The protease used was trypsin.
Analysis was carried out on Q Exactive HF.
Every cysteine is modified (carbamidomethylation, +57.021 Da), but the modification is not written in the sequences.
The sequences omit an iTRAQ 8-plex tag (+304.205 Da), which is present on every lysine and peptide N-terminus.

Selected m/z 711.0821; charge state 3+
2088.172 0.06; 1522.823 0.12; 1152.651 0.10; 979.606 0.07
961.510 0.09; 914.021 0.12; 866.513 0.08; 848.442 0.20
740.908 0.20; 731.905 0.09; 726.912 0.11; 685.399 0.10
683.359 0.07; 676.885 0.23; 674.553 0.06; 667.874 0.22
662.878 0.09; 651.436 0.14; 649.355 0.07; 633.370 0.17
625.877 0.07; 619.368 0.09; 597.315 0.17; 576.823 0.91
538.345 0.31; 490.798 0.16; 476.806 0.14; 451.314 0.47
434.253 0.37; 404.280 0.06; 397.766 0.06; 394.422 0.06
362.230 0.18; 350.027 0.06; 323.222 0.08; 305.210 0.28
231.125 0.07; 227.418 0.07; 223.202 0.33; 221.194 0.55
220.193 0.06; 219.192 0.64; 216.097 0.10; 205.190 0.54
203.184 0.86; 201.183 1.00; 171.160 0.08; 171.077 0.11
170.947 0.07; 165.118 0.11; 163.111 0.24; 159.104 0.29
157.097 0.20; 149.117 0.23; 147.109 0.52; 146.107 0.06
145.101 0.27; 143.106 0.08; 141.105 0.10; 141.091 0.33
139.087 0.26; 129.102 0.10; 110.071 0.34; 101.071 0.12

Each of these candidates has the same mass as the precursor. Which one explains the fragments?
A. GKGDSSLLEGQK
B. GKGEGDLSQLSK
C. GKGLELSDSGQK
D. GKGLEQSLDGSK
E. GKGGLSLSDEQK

B. Tally of matched b and y ions: 3 for A, 13 for B, 3 for C, 4 for D and 3 for E.

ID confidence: 99%
Peaks accounted for: y1 451.314; y2 538.345; y3 651.436; y5 866.513; y6 979.606; b1 362.230; b2^2 397.766; b4^2 490.798; b6 1152.651; b6^2 576.823; b7^2 633.370; b8^2 676.885; b9^2 740.908; b8-H2O^2 667.874; b9-H2O^2 731.905; internal KGE 619.368; imm(Q) 101.071; tag ion 305.210